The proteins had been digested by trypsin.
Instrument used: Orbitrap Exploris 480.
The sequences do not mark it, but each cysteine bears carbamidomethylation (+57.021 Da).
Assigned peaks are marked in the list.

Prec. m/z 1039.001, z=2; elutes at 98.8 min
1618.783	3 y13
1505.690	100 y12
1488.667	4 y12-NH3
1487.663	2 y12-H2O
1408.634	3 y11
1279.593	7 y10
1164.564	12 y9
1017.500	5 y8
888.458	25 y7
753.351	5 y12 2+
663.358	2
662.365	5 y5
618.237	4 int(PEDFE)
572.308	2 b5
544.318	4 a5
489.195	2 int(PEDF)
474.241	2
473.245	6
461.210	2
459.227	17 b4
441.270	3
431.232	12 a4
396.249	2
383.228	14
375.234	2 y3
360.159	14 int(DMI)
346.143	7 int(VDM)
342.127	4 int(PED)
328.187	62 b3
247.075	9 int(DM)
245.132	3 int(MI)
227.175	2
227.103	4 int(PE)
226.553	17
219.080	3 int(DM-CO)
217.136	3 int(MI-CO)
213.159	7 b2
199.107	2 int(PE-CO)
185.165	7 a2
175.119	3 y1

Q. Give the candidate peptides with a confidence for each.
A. LVDMIPEDFEPEWTSLR
Estimated confidence: 99%

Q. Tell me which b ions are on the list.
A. b2, b3, b4 and b5.

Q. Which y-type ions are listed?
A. y1, y3, y5, y7, y8, y9, y10, y11, y12 and y13.